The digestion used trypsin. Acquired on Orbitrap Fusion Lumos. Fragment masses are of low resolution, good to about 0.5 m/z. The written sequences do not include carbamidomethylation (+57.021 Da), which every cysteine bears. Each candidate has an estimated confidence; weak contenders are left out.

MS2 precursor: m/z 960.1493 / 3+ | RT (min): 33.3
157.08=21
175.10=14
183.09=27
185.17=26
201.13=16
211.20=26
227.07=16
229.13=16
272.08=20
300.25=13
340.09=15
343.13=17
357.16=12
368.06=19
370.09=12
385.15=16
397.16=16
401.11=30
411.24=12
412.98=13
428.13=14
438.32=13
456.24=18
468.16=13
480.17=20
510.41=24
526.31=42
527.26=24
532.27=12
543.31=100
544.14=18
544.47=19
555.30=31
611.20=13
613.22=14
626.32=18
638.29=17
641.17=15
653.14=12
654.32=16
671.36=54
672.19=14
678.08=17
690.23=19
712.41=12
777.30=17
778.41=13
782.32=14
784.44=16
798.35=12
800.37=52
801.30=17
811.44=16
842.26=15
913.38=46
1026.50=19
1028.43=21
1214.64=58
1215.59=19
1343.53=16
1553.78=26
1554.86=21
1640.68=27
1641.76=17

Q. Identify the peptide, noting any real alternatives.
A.
- LAEAAVAGDIDLVSPLEGEDLEQPEAAR (99%)

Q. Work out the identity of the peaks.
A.
  175.10 y1
  543.31 y5
  671.36 y6
  800.37 y7
  913.38 y8
  1028.43 y9
  1214.64 y11
  1343.53 y12
  1553.78 y14
  777.30 y14 2+
  1640.68 y15
  185.17 b2
  385.15 b4
  456.24 b5
  555.30 b6
  626.32 b7
  798.35 b9
  1026.50 b11
  229.13 y2-NH3
  300.25 y3-NH3
  526.31 y5-NH3
  782.32 y7-H2O
  438.32 b5-H2O
  357.16 a4
  157.08 y1-H2O or a2
  654.32 y6-NH3 or b14-H2O 2+
  544.14 y5 isotope
  672.19 y6 isotope
  801.30 y7 isotope
  1215.59 y11 isotope
  1554.86 y14 isotope
  1641.76 y15 isotope